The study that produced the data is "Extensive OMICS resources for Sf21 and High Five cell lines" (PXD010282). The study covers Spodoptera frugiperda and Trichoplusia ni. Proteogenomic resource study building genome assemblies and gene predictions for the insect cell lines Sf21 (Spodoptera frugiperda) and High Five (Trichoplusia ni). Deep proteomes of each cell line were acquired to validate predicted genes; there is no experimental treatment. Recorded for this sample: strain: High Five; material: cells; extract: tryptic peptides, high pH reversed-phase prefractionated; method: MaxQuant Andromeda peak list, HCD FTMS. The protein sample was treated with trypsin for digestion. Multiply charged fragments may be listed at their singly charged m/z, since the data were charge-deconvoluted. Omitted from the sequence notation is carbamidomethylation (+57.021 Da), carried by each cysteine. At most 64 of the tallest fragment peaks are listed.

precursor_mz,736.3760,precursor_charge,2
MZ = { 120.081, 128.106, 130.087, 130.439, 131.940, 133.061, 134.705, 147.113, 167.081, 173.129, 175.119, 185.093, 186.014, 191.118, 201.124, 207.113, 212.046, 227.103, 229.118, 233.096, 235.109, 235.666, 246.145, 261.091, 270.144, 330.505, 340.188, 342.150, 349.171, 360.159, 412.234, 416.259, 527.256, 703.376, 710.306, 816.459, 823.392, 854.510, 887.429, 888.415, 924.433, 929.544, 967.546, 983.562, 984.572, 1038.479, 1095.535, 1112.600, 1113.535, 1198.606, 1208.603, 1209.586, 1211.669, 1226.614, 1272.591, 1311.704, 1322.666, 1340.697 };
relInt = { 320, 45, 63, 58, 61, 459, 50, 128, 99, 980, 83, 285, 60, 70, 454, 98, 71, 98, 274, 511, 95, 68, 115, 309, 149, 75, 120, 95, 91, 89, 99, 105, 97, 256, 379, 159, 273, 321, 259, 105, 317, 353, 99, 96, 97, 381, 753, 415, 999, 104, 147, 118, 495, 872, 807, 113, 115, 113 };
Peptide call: EMVEELRPEIIN - 99%
Modifications: none | Elemental formula: C63H106N16O22S | Monoisotopic mass: 1470.7388 Da | Mass error: -0.9 ppm | Backbone bonds with an ion: 8 of 11 | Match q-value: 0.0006 | From protein: Small ribosomal subunit protein RACK1 (LOC118272196, A0A2H1WAA4) | Protein's organism: Spodoptera frugiperda | Observed mass: 1470.737 Da | Termini: one end was not made by the enzyme | Stretches of unproven order: E1-M2, L6-R7, P8-E9
Peak identities: y_1 (133.06), internal PE (227.10), y_2-NH3 (229.12), a_2 (233.10), y_2 (246.15), b_2 (261.09), internal PEI (340.19), b_3-H2O (342.15), b_3 (360.16), y_7 (854.51), b_7 (887.43), y_8 (983.56), y_8 isotope (984.57), y_9 (1112.60), b_9 (1113.54), b_10-H2O (1208.60), b_10-NH3 (1209.59), y_10 (1211.67), b_10 (1226.61), b_11-NH3 (1322.67)